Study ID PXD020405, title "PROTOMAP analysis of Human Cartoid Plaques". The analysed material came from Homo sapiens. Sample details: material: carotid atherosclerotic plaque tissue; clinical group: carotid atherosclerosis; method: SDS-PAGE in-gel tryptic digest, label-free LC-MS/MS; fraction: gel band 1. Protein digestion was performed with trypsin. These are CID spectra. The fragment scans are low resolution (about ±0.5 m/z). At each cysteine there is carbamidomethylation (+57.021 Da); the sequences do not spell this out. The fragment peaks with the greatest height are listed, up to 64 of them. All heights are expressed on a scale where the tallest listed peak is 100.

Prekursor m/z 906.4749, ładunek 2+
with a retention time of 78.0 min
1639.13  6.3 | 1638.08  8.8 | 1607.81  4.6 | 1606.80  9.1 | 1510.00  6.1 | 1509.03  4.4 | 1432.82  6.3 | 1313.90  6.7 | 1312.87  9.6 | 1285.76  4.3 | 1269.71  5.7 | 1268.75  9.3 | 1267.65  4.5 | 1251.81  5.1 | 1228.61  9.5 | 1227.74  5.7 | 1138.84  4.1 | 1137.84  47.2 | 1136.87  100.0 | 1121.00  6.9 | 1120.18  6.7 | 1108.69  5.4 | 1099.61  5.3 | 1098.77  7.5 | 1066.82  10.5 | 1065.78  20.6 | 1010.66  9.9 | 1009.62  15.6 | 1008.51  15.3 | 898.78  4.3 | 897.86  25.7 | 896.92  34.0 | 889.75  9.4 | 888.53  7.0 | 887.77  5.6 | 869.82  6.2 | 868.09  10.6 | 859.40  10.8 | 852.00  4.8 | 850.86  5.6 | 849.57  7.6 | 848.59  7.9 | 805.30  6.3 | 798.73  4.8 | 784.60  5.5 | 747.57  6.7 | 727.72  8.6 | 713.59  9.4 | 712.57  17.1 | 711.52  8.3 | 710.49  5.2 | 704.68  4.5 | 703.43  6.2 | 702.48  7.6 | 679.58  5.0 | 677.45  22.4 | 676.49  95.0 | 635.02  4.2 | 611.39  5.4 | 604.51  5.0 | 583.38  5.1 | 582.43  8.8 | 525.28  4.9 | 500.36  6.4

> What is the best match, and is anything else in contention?
FREQDAPVAGLQPVER
Match confidence: confident, 99%
Runners-up: nothing close

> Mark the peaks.
mz,ion
500.36,y4
798.73,y7
1065.78,y10
1136.87,y11
1251.81,y12
676.49,b5
747.57,b6
1312.87,b12
1638.08,b15
611.39,y5-NH3
677.45,b5+i
1066.82,y10+i
1137.84,y11+i
1313.90,b12+i
1639.13,b15+i

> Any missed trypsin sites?
Uncut after R2; total 1.

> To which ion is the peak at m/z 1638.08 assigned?
It is b15 at m/z 1638.08: the first 15 residues (FREQDAPVAGLQPVE), charge 1+.

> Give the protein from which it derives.
Latent-transforming growth factor beta-binding protein 2 (LTBP2, Q14767), residues 72 to 87.